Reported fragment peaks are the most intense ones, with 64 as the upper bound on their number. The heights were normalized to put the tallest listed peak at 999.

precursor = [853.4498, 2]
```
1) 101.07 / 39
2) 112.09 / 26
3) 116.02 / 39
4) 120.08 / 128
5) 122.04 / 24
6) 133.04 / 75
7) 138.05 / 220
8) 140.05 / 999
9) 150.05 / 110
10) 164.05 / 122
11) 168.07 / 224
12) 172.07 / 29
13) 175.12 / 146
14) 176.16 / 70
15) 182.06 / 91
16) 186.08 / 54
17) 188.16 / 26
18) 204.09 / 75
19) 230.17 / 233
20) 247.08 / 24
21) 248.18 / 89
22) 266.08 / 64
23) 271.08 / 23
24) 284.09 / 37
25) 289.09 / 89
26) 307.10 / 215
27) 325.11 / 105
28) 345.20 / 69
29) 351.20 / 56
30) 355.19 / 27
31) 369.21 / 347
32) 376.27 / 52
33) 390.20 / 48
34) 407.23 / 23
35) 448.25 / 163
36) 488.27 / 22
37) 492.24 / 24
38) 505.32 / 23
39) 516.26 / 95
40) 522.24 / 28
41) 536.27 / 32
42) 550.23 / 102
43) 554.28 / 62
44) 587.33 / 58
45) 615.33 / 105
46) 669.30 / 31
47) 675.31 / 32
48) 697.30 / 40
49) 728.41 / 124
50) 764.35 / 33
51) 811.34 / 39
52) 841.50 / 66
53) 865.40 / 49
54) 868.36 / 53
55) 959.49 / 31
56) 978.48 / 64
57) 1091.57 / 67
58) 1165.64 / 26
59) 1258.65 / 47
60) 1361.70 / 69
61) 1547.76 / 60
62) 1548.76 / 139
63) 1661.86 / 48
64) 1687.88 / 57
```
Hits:
1. [+229.1629]-DGNVLLTGSGDTTAR | 99%
Formula: C67[13C]4H121N20[15N]O27; Calculated monoisotopic mass: 1704.8845 Da; Intensity explained: 25%; Bonds covered: 8 of 14; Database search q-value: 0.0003; Protein match: Angio-associated migratory cell protein (NEMVEDRAFT_v1g171651, A7SKP0); Species: Nematostella vectensis; Neutral mass: 1704.885 Da; Residues the ladder does not order: G2-N3, G8-D11, T12-A14
Ions assigned: imm R-NH3 at 112.09; y1 at 175.12; whole tag at 230.17; b1 at 345.20; y4 at 448.25; a3 at 488.27; b3 at 516.26; a4 at 587.33; b4 at 615.33; b5 at 728.41; y8 at 764.35; b6 at 841.50; y9 at 865.40; y10 at 978.48; y11 at 1091.57; b11 at 1258.65; y14 at 1361.70

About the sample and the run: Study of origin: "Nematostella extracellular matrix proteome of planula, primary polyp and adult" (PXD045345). The sample was taken from Nematostella vectensis. The sample: material: decellularized mesoglea (extracellular matrix). The proteins were cleaved with trypsin. The experiment used Q Exactive as its mass spectrometer.